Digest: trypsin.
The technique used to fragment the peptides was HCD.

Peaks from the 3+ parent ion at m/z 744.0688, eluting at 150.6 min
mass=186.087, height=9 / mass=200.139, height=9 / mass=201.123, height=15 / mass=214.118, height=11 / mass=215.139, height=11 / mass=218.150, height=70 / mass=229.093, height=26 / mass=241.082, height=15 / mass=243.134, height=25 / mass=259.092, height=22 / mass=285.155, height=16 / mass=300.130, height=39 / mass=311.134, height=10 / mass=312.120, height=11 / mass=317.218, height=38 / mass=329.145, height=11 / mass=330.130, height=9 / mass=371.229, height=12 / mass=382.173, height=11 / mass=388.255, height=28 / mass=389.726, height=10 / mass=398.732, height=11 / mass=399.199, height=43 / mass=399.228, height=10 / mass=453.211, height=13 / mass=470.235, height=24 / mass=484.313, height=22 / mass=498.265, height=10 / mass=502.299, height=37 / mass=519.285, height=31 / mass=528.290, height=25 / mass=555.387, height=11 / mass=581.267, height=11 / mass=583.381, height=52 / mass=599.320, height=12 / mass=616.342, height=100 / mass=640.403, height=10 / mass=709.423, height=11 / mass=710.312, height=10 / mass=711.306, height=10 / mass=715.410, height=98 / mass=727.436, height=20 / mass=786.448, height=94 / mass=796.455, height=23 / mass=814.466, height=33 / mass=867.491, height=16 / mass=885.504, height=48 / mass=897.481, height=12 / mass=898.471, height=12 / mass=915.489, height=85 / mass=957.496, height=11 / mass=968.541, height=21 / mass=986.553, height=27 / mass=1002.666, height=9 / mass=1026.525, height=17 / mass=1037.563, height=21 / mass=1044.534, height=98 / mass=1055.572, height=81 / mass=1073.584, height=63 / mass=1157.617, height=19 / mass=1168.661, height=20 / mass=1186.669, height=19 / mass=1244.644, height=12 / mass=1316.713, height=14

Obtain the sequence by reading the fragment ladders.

For precursor m/z 744.0688 and charge 3+: neutral mass 2229.185 Da.

y series, read from the C-terminus, starting from water plus a proton (19.018):
y2 218.150: +199.132 = a gap that fits A + K (order open)
y3 317.218: +99.068 = V
y4 388.255: +71.037 = A
y5 502.299: +114.044 = N
y6 616.342: +114.043 = N
y7 715.410: +99.068 = V
y8 786.448: +71.038 = A
y9 915.489: +129.041 = E
y10 1044.534: +129.045 = E
y11 1157.617: +113.083 = L/I
y12 1244.644: +87.027 = S
The gap from the last y ion to the whole peptide (MH+) is 985.55, which corresponds to an unread stretch

b series from the N-terminal end, starting value H+ (1.007):
b(n) 371.229: +370.222 = an unread stretch
b(n) 484.313: +113.084 = L/I
b(n) 583.381: +99.068 = V
b(n) 640.403: +57.022 = G
b(n) 727.436: +87.033 = S
b(n) 814.466: +87.030 = S
b(n) 885.504: +71.038 = A
b(n) 986.553: +101.049 = T
b(n) 1073.584: +87.031 = S
b(n) 1186.669: +113.085 = L/I

What the steps support is (370.222 Da)LVGSSATSLEEAVNNAV(199.132 Da); they leave the rest open. Leu and Ile weigh the same, so both are written L.

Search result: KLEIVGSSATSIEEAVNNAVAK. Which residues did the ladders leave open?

KLE accounts for the 370.222 gap (calc. 370.222).
AK accounts for the 199.132 gap (calc. 199.132).
Calculated mass 2229.185 Da; observed 2229.185 Da.

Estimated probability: 0.99
Identified fragments:
218.150  y2
317.218  y3
388.255  y4
502.299  y5
616.342  y6
715.410  y7
786.448  y8
915.489  y9
1044.534  y10
1157.617  y11
1244.644  y12
371.229  b3
484.313  b4
583.381  b5
640.403  b6
727.436  b7
814.466  b8
885.504  b9
986.553  b10
1073.584  b11
1186.669  b12
957.496  b19^2+
200.139  y2-H2O
201.123  y2-NH3
599.320  y6-NH3
897.481  y9-H2O
898.471  y9-NH3
1026.525  y10-H2O
709.423  b7-H2O
796.455  b8-H2O
398.732  b8-H2O^2+
399.228  b8-NH3^2+
867.491  b9-H2O
968.541  b10-H2O
1055.572  b11-H2O
528.290  b11-H2O^2+
1168.661  b12-H2O
555.387  a5
186.087  internal-NA
214.118  internal-VN
215.139  internal-LE-CO
229.093  internal-NN
241.082  internal-EE-H2O
243.134  internal-LE
259.092  internal-EE
285.155  internal-AVN
300.130  internal-NNA
312.120  internal-EEA-H2O
330.130  internal-EEA
399.199  internal-AVNN